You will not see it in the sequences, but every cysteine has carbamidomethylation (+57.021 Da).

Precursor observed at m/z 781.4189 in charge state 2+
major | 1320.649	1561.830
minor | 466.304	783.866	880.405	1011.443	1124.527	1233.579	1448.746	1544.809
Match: IKPVLMMNK[hydroxyisobutyryl]MDR
Assignment confidence: low
Assigned peaks: 880.405 (y6), 1011.443 (y7), 1124.527 (y8), 1320.649 (y10), 1448.746 (y11), 1561.830 (parent)

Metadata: The sample derives from Mus musculus. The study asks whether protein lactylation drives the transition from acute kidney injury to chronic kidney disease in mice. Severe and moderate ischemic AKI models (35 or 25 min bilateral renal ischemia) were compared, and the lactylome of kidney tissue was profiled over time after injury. Recorded for this sample: material: kidney. The peptides result from digestion with trypsin. Mass spectrometer: timsTOF Pro. Fragment m/z values are singly charged equivalents where a charge could be assigned, and as recorded otherwise.